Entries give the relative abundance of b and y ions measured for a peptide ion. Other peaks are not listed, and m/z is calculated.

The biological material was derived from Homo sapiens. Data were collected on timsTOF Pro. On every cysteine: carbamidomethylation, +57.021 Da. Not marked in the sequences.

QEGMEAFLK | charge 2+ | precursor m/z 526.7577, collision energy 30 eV
[260.197,36%] [y2]  [407.265,75%] [y3]  [478.302,47%] [y4]  [607.345,100%] [y5]  [646.250,54%] [b6]  [738.385,46%] [y6]  [795.407,49%] [y7]  [924.450,43%] [y8]

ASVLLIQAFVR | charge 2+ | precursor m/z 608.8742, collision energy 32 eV
[258.145,65%] [b3]  [274.187,41%] [y2]  [371.229,82%] [b4]  [421.256,84%] [y3]  [484.313,37%] [b5]  [492.293,56%] [y4]  [620.352,27%] [y5]  [733.436,100%] [y6]
[846.520,75%] [y7]  [959.604,19%] [y8]  [1058.672,36%] [y9]

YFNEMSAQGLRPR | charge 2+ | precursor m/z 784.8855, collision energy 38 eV
[554.225,72%] [b4]  [598.378,51%] [y5]  [797.474,81%] [y7]  [843.334,39%] [b7]  [884.506,72%] [y8]  [971.393,100%] [b8]  [1015.547,29%] [y9]  [1258.632,86%] [y11]

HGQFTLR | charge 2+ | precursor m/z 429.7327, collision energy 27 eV
[389.251,25%] [y3]  [536.319,29%] [y4]  [571.262,17%] [b5]  [664.378,27%] [y5]  [684.346,32%] [b6]  [721.399,100%] [y6]

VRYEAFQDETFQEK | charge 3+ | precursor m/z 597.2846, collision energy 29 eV
[256.177,72%] [b2]  [276.155,41%] [y2]  [404.214,51%] [y3]  [419.240,59%] [b3]  [447.727,59%] [b7^2]  [548.283,60%] [b4]  [551.282,42%] [y4]  [619.320,54%] [b5]
[652.330,91%] [y5]  [766.388,100%] [b6]  [781.373,41%] [y6]  [894.447,56%] [b7]  [896.400,98%] [y7]  [1009.474,31%] [b8]  [1239.564,49%] [b10]

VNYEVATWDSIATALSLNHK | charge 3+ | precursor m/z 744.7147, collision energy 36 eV
[214.119,60%] [b2]  [284.172,56%] [y2]  [377.182,71%] [b3]  [398.215,61%] [y3]  [477.772,20%] [y9^2]  [506.225,93%] [b4]  [511.299,49%] [y4]  [534.314,54%] [y10^2]
[598.331,44%] [y5]  [605.293,54%] [b5]  [635.344,85%] [y12^2]  [676.330,43%] [b6]  [711.415,31%] [y6]  [728.383,58%] [y13^2]  [778.907,100%] [y14^2]  [782.452,74%] [y7]
[814.426,56%] [y15^2]  [863.960,38%] [y16^2]  [883.500,47%] [y8]  [928.481,28%] [y17^2]  [954.537,56%] [y9]  [963.457,49%] [b8]  [1010.013,52%] [y18^2]  [1067.034,50%] [y19^2]
[1067.621,27%] [y10]  [1154.653,60%] [y11]  [1165.516,51%] [b10]  [1269.680,31%] [y12]  [1455.759,15%] [y13]